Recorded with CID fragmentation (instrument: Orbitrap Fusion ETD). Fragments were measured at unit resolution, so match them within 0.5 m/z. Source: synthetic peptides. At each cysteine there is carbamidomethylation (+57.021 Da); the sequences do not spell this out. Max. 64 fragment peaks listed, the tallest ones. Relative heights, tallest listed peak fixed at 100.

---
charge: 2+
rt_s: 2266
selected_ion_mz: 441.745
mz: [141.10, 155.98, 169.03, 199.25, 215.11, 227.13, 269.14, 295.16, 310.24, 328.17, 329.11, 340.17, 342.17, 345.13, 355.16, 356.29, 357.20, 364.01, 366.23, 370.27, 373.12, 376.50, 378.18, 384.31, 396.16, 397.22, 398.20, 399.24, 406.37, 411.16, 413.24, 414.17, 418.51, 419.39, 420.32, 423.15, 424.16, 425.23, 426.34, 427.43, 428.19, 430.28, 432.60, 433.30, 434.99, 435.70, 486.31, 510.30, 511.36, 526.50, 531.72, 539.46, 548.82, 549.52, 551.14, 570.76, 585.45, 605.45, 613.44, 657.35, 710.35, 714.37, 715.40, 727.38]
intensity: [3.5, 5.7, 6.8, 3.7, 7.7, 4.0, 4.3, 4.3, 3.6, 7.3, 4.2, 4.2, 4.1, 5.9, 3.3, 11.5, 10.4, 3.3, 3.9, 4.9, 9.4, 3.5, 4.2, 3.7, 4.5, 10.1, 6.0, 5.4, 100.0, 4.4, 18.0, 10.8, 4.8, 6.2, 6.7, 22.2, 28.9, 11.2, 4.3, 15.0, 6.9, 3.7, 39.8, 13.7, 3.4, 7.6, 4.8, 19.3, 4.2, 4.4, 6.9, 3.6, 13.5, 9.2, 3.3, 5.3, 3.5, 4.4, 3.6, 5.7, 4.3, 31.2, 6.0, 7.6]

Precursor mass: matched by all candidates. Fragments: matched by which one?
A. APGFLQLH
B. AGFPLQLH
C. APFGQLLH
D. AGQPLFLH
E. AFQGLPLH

APGFLQLH (A). Count of matched b and y ions: 13 for A, 9 for B, 9 for C, 5 for D and 5 for E.

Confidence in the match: 99%
Peak annotations: y7++ (406.37) | precursor-H2O++ (432.60) | y6+ (714.37) | y4+ (510.30) | y3+ (397.22) | b4+ (373.12) | b7+ (727.38) | b2+ (169.03) | y6+ isotope (715.40) | y5+ (657.35) | y1+ (155.98) | b5+ (486.31) | b7-NH3+ (710.35) | y2+ (269.14) | y4+ isotope (511.36) | a2+ (141.10) | b4-H2O+ (355.16)